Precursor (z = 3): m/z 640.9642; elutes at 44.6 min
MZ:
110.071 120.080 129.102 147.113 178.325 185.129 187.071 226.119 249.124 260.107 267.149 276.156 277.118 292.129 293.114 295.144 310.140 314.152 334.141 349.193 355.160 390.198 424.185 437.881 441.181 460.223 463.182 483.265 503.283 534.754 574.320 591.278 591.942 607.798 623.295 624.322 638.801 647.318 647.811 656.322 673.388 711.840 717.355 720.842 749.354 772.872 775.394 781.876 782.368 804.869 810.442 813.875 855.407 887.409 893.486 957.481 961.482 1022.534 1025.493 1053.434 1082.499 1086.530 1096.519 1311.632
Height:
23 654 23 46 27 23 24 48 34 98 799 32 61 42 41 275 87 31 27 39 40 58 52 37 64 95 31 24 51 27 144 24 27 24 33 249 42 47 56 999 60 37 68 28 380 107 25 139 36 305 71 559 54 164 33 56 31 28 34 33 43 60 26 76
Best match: FFEGEPQEM(ox)HVALNEK 0.99
Calculated mass: 1919.8724 Da | Precursor mass error: -0.8 ppm | Explained intensity: 85% | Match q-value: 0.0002 | Precursor neutral mass: 1919.871 Da
Labelled peaks:
y1: 147.113
y2: 276.156
y3: 390.198
y4: 503.283
y5: 574.320
y6: 673.388
y7: 810.442
y8: 957.481
y9: 1086.530
y10++: 607.798
y11: 1311.632
y11++: 656.322
y12++: 720.842
y13++: 749.354
y14++: 813.875
y15++: 887.409
y15+++: 591.942
b2: 295.144
b3: 424.185
y1-H2O: 129.102
y8-CH4SO: 893.486
y11-CH4SO++: 624.322
y11-H2O++: 647.318
y11-NH3++: 647.811
y12-H2O++: 711.840
y13-CH4SO++: 717.355
y14-CH4SO++: 781.876
y14-H2O++: 804.869
y15-CH4SO++: 855.407
a2: 267.149
int(AL): 185.129
int(EG): 187.071
int(PQ): 226.119
int(FE-CO): 249.124
int(FE): 277.118
int(FEG): 334.141
int(EPQ): 355.160
int(FEGE): 463.182
imm. H: 110.071
imm. F: 120.080

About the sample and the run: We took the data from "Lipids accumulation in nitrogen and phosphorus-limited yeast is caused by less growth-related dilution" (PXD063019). The study covers Yarrowia lipolytica and Rhodotorula toruloides. Cleavage enzyme: trypsin. The peptide ions were fragmented by HCD.